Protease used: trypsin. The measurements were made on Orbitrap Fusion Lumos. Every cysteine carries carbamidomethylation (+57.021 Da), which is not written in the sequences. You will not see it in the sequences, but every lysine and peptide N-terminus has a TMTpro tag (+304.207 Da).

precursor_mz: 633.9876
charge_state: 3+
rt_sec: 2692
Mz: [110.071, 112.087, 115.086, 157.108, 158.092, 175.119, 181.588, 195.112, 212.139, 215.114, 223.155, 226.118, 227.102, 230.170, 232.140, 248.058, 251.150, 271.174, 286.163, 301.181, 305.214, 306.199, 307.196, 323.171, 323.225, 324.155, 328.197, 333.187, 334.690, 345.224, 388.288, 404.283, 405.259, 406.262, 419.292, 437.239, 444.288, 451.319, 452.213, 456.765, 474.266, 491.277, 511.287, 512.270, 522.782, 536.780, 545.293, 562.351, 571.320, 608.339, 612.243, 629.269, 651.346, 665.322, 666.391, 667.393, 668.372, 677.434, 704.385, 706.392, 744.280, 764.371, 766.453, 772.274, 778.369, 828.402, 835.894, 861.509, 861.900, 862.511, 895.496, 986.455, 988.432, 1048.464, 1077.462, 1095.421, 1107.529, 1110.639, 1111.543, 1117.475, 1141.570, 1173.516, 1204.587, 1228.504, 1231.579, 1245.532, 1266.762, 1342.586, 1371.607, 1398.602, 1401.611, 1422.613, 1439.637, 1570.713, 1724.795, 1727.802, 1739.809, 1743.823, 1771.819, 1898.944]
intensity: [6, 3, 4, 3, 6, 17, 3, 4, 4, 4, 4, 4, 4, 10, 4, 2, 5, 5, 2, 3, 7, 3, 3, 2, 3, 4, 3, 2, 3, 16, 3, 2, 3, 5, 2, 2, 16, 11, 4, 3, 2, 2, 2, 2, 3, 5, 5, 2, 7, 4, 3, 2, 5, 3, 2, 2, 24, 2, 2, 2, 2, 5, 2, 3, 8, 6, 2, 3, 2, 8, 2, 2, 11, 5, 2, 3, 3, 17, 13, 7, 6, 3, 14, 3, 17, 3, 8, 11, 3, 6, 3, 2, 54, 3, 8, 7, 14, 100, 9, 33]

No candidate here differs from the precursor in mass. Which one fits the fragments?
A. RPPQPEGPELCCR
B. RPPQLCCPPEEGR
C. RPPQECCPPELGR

Candidate C, RPPQECCPPELGR.

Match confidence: 0.99
Interpreted peaks: 112.087 [imm. R-17], 157.108 [y1-18], 158.092 [y1-17], 175.119 [y1], 215.114 [y2-17], 232.140 [y2], 271.174 [b2-17^2], 286.163 [y5^2], 305.214 [cleaved tag], 323.171 [int(PPQ)], 324.155 [int(PPE)], 328.197 [y3-17], 334.690 [y6^2], 345.224 [y3], 437.239 [int(PPEL)], 452.213 [int(PPQE)], 456.765 [b5^2], 474.266 [y4], 536.780 [b6^2], 571.320 [y5], 612.243 [int(PPQEC)], 651.346 [y6-17], 665.322 [b8^2], 668.372 [y6], 766.453 [b4-17], 772.274 [int(PPQECC)], 778.369 [b10^2], 828.402 [y7], 895.496 [b5-17], 988.432 [y8], 1117.475 [y9], 1228.504 [y10-17], 1245.532 [y10], 1342.586 [y11], 1422.613 [y12-17], 1439.637 [y12]